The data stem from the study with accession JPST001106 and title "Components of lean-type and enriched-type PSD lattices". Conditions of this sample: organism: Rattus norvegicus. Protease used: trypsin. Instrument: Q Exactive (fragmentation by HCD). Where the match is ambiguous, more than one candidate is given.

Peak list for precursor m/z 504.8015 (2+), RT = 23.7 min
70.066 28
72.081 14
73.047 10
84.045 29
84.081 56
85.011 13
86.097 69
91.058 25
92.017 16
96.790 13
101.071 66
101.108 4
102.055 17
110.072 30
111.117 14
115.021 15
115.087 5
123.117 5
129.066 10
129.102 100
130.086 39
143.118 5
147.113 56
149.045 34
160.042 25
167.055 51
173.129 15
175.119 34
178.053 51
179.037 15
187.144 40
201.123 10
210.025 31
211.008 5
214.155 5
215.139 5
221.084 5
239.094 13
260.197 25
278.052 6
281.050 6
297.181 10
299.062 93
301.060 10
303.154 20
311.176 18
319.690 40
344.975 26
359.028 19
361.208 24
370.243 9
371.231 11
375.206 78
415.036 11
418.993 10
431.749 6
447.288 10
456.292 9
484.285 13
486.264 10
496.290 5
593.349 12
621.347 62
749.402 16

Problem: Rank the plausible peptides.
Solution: DRLVHQLK
Est. probability: 95%

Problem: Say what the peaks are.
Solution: 129.102 = y1-H2O; 375.206 = b6++; 86.097 = Imm-L/I; 101.071 = Imm-Q; 621.347 = b5; 84.081 = Imm-K-NH3; 147.113 = y1; 130.086 = y1-NH3; 110.072 = Imm-H; 84.045 = Imm-Q-NH3; 260.197 = y2; 311.176 = b5++; 749.402 = b6; 72.081 = Imm-V; 484.285 = b4; 593.349 = a5; 371.231 = y3-NH3; 447.288 = y7++; 456.292 = a4; 370.243 = y3-H2O; 431.749 = b7++; 496.290 = p-NH3++; 101.108 = Imm-K

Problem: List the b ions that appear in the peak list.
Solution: b4, b5, b6 and b7.